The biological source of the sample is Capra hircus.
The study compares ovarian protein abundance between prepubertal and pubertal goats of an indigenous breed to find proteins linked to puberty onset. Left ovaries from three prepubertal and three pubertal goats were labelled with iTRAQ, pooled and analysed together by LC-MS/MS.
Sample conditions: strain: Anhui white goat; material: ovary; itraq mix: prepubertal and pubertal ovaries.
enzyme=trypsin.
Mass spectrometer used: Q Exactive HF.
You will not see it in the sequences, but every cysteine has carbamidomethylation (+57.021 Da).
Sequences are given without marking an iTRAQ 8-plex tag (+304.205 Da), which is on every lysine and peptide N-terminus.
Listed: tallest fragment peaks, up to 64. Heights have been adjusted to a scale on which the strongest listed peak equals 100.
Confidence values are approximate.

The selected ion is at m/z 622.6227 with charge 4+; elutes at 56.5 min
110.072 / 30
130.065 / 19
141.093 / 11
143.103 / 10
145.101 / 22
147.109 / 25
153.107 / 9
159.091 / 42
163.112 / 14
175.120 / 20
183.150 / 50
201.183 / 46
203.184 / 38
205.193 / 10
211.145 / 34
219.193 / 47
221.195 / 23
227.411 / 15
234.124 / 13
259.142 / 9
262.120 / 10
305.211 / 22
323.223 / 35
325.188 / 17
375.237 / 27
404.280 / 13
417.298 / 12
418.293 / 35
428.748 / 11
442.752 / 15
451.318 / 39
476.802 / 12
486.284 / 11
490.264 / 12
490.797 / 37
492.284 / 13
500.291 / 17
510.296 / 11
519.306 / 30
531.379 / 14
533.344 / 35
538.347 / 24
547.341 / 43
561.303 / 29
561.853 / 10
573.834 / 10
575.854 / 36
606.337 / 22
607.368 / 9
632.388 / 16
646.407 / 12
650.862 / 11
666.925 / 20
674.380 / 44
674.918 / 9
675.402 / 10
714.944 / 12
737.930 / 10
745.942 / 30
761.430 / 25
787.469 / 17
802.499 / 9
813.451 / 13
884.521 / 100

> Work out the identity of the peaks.
175.12: y1, 375.24: y3, 490.26: y4, 561.30: y5, 674.38: y6, 787.47: y7, 884.52: y8, 490.80: b4^2, 547.34: b5^2, 575.85: b6^2, 632.39: b7^2, 745.94: b9^2, 802.50: b10^2, 259.14: y2-NH3, 538.35: b5-H2O^2, 325.19: internal NIP, 510.30: internal PLLAD, 305.21: tag ion

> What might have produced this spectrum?
1) KEGGLGP(+15.99)LNIPLLADVTR [90%]

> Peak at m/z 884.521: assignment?
The peak at m/z 884.521 is assigned to y8, which represents the last 8 residues (PLLADVTR), charge 1+.

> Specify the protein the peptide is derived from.
Peroxiredoxin-2 (H9B8T8), residues 93 to 110 (not unique: other genes encoding it, 2).

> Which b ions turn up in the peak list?
b4, b5, b6, b7, b9 and b10.

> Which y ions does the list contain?
y1, y3, y4, y5, y6, y7 and y8.